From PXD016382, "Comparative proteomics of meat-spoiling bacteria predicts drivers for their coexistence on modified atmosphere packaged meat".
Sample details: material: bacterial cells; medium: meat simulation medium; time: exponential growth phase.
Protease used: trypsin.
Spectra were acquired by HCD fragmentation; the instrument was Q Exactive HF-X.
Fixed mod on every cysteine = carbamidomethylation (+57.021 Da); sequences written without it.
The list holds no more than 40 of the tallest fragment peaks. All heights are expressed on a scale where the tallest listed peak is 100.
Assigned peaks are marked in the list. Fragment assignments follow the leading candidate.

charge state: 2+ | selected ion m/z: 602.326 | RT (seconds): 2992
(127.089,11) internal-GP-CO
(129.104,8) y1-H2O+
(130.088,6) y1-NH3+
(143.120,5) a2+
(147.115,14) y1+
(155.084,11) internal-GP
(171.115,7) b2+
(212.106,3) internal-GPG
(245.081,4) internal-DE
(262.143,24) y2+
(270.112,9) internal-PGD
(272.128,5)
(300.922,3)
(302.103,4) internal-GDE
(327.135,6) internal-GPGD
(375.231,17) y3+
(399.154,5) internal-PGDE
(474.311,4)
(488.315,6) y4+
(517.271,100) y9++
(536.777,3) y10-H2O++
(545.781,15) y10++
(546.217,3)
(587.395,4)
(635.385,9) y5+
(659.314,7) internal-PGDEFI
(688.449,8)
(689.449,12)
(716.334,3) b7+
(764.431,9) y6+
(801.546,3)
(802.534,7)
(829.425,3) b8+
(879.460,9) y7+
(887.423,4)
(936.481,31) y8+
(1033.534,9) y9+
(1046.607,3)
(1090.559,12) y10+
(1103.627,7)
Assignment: LGPGDEFIIDK (high)
Modified residues: none
Formula: C55H86N12O18
Matched intensity: 85%
Organism: Brochothrix thermosphacta
Observed mass: 1202.637 Da
Residues the ladder does not order: none
Probably mixed in: VGDELTLVVTR, 2+, precursor 601.35. Ions: b3+ 272.128, y4+ 474.311, y5+ 587.395, y6+ 688.449